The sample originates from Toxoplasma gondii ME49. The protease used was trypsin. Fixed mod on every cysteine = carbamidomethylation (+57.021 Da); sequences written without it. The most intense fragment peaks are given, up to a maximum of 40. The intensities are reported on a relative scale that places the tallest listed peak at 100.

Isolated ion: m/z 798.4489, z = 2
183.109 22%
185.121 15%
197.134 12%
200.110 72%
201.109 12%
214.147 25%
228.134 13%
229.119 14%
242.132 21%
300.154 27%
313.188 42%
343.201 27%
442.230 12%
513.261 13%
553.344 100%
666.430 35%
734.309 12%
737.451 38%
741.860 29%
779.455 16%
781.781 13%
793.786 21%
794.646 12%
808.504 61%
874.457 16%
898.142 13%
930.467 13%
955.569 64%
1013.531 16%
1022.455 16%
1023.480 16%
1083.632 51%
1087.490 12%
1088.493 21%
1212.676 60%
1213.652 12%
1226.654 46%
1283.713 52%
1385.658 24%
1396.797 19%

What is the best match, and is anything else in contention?
AQLAEQFAALPLPAR (confident, 99%)

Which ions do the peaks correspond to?
y5 553.344
y6 666.430
y8 808.504
y9 955.569
y10 1083.632
y11 1212.676
y12 1283.713
y13 1396.797
b3 313.188
b5 513.261
b9 930.467
QLAE internal 442.230

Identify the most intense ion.
Ion y5 is the peak at m/z 553.344: the last 5 residues (PLPAR), charge 1+.

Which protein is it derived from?
CW-type domain-containing protein (TGME49_244120, S8FA60), residues 1065 to 1079.

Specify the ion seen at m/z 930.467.
m/z 930.467 is assigned as b9, that is, the first 9 residues (AQLAEQFAA), charge 1+.

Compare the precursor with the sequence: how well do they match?
We calculate m/z 798.4488, so the error is +0.1 ppm.